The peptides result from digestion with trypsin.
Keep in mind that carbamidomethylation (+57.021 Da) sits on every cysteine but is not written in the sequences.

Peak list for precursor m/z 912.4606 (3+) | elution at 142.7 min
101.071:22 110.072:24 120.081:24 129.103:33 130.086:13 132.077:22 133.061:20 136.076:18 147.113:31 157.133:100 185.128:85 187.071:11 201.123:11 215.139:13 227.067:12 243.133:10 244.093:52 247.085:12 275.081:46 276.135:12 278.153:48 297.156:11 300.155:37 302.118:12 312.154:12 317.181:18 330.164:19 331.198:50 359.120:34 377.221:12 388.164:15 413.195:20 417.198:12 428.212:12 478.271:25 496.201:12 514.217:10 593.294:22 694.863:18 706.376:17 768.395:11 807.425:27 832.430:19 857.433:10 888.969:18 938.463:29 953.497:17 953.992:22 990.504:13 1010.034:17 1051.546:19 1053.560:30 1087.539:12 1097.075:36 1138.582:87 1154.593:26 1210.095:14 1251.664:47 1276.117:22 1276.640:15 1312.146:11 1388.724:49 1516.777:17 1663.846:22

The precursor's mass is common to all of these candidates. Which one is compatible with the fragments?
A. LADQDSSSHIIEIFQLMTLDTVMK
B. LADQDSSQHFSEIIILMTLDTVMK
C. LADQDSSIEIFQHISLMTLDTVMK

Candidate C.

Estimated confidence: firm, 99%
Ions assigned:
| m/z | ion |
|---|---|
| 101.071 | immonium Q |
| 110.072 | immonium H |
| 120.081 | immonium F |
| 129.103 | y1-H2O |
| 130.086 | y1-NH3 |
| 147.113 | y1 |
| 157.133 | a2 |
| 185.128 | b2 |
| 187.071 | internal AD |
| 201.123 | internal SI |
| 215.139 | internal TL |
| 243.133 | internal IE |
| 244.093 | internal DQ |
| 276.135 | internal FQ |
| 278.153 | y2 |
| 297.156 | y5^2 |
| 300.155 | b3 |
| 312.154 | internal SIE-H2O |
| 330.164 | internal SIE |
| 359.120 | internal DQD |
| 377.221 | y3 |
| 413.195 | internal FQH |
| 417.198 | internal SSIE |
| 428.212 | b4 |
| 478.271 | y4 |
| 593.294 | y5 |
| 694.863 | y12^2 |
| 706.376 | y6 |
| 807.425 | y7 |
| 832.430 | y14^2 |
| 888.969 | y15^2 |
| 938.463 | y8 |
| 953.497 | y16^2 |
| 953.992 | y16^2 M+1 |
| 1010.034 | y17^2 |
| 1051.546 | y9 |
| 1053.560 | y18^2 |
| 1097.075 | y19^2 |
| 1138.582 | y10 |
| 1154.593 | y20^2 |
| 1210.095 | y21-NH3^2 |
| 1251.664 | y11 |
| 1276.117 | y22^2 |
| 1388.724 | y12 |
| 1516.777 | y13 |
| 1663.846 | y14 |